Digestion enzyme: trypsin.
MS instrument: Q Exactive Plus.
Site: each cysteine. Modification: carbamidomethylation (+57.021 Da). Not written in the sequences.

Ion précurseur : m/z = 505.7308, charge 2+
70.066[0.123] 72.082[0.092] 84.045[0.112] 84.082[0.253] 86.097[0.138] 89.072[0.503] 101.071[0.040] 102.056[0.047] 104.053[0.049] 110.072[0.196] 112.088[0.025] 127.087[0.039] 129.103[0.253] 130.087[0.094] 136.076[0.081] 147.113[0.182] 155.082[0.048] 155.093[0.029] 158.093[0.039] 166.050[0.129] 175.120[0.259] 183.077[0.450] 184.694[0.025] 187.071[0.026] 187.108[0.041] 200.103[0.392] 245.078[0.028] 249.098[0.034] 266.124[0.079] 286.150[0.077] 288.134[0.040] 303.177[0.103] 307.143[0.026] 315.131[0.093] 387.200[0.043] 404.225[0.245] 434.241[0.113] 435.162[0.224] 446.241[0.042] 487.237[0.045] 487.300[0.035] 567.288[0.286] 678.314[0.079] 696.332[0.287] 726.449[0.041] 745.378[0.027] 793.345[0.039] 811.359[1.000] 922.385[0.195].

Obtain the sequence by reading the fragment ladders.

Since the precursor at m/z 505.7308 has charge 2+, its neutral mass is 1009.447 Da.

In the y series, reading runs from the C-terminus and begins at water plus a proton (19.018):
y1 175.120: +156.102 = R
y2 303.177: +128.057 = Q
y3 404.225: +101.048 = T
y4 567.288: +163.063 = Y
y5 696.332: +129.044 = E
y6 811.359: +115.027 = D
Final y -> MH+: 199.10 = perhaps A + Q (order unknown)

b ladder, read from the N-terminal end, beginning with a proton (1.007):
b2 200.103: +199.096 = perhaps A + Q (order unknown)
b3 315.131: +115.028 = D

That gives [199.096 Da]DEYTQR; these steps do not settle the rest.

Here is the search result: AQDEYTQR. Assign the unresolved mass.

199.096 Da is AQ, whose residues add up to 199.096.
The whole peptide comes to 1009.446 Da, against 1009.447 measured.

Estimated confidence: firm
Fragment assignments:
  84.045 E-H2O immonium
  101.071 Q immonium
  102.056 E immonium
  112.088 R-NH3 immonium
  136.076 Y immonium
  158.093 y1-NH3
  175.120 y1
  183.077 b2-NH3
  200.103 b2
  245.078 int. DE
  286.150 y2-NH3
  303.177 y2
  315.131 b3
  387.200 y3-NH3
  404.225 y3
  567.288 y4
  678.314 y5-H2O
  696.332 y5
  793.345 y6-H2O
  811.359 y6
  922.385 y7-NH3